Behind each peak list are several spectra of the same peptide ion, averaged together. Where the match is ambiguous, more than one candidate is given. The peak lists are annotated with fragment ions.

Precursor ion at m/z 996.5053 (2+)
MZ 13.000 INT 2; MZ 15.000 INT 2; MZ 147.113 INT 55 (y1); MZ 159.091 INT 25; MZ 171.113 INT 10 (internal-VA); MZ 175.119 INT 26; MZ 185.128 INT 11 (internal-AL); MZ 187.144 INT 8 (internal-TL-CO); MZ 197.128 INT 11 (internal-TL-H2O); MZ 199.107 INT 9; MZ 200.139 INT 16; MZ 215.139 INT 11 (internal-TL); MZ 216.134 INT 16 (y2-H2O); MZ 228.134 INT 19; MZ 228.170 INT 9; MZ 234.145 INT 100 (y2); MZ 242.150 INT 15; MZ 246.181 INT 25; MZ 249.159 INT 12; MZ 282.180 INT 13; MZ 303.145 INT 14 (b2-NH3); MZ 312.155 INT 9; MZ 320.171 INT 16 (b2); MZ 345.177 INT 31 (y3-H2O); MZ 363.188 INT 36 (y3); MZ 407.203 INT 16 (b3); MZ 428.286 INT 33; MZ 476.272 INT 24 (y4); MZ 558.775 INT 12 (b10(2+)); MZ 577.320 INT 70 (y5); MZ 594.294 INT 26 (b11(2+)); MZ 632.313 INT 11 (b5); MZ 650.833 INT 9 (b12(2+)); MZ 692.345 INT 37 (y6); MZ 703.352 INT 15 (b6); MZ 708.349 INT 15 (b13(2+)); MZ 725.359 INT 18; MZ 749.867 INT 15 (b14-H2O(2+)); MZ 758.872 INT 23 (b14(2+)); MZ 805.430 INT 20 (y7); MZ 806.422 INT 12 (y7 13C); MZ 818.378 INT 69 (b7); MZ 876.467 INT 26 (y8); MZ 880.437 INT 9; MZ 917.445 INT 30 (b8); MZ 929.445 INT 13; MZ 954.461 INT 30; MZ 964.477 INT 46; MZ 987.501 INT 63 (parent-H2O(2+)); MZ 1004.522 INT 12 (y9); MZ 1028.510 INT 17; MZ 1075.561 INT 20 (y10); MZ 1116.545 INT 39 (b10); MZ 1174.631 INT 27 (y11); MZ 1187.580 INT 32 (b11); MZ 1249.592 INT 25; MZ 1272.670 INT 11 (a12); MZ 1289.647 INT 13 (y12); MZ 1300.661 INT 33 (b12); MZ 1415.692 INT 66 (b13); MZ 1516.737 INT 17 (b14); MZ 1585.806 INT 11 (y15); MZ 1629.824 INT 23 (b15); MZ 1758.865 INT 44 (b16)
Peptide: YRSPQADVAQALDTLESK, probability 0.99
Monoisotopic mass: 1990.9960 Da | Matched intensity: 76% | Protein: Nicotinate phosphoribosyltransferase (pncB, P18133) | Residues: 136-153

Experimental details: The sample was prepared from Escherichia coli. How were the ions fragmented? By HCD.